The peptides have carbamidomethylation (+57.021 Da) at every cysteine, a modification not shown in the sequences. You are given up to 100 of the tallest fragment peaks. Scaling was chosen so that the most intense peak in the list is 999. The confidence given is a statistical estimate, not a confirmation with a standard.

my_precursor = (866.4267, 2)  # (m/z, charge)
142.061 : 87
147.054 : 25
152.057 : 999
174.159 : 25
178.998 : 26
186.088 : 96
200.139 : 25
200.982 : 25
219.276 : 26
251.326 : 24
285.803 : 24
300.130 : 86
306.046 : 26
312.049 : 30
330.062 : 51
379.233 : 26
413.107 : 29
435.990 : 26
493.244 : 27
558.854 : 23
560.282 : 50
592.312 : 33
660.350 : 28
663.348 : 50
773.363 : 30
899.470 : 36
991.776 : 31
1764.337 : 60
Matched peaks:
493.244,y5
592.312,y6 +V
663.348,y7 +A
186.088,b2 +GQ
300.130,b3 +N
200.139,y2-H2O
899.470,y9-CH4SO
Interpretation: GQNIEQVNWAVGAM(+15.99)AK
Conf.: high
Modified residues: oxidation on M14
Theoretical neutral mass: 1730.8410 Da
Mass error: -1.2 ppm
Cleavages seen: 5 of 15
Organism: Caenorhabditis elegans
Residues whose order the peaks leave open: G1-Q2, I4-W9, G12-K16

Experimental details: The origin of the sample is Caenorhabditis elegans. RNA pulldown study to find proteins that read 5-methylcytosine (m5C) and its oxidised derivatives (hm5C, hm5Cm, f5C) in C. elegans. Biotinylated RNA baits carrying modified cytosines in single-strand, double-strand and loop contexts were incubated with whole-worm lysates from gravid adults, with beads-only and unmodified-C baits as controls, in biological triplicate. Recorded for this sample: material: whole worm lysate, RNA bait pulldown; time: gravid adult; medium: NGM plates with E. coli HB101. Proteins were subjected to digestion with trypsin. Instrument for these spectra: Q Exactive. Charge deconvolution was applied to those fragments whose charge was readable.